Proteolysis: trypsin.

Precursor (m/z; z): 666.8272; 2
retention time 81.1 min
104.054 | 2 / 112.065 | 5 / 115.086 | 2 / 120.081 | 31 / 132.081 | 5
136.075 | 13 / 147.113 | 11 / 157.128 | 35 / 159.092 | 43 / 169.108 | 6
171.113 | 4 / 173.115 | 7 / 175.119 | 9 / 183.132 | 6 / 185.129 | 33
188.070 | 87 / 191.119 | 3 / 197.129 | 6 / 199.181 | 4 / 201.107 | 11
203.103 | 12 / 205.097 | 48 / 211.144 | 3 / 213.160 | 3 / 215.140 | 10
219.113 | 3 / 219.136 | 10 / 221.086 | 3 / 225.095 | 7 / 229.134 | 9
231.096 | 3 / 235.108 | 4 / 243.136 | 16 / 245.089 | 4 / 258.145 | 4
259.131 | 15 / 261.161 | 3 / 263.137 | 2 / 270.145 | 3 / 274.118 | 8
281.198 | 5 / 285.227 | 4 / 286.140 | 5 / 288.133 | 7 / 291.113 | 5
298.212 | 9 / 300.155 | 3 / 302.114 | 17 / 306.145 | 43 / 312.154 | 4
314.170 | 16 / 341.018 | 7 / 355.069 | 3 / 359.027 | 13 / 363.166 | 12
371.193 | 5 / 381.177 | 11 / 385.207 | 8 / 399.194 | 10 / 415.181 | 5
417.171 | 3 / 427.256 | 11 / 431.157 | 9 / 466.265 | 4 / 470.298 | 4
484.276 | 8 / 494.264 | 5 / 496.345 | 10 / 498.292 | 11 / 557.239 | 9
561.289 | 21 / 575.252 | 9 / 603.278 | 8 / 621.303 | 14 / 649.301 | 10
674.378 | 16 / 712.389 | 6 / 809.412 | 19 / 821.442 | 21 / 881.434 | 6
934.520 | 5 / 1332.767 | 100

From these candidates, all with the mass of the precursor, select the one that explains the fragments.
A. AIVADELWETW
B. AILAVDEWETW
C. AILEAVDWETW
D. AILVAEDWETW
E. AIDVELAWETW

The answer is C. Series b and y, matched ions: 4 for A, 5 for B, 7 for C, 5 for D and 5 for E.

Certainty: 0.99
Explained peaks: 159.092: immonium W, 185.129: b_2, 205.097: y_1, 286.140: internal AVD, 288.133: y_2-H2O, 298.212: b_3, 300.155: internal EAV, 306.145: y_2, 314.170: internal LEA, 415.181: internal EAVD, 427.256: b_4, 431.157: internal DWE, 470.298: a_5, 498.292: b_5, 712.389: b_7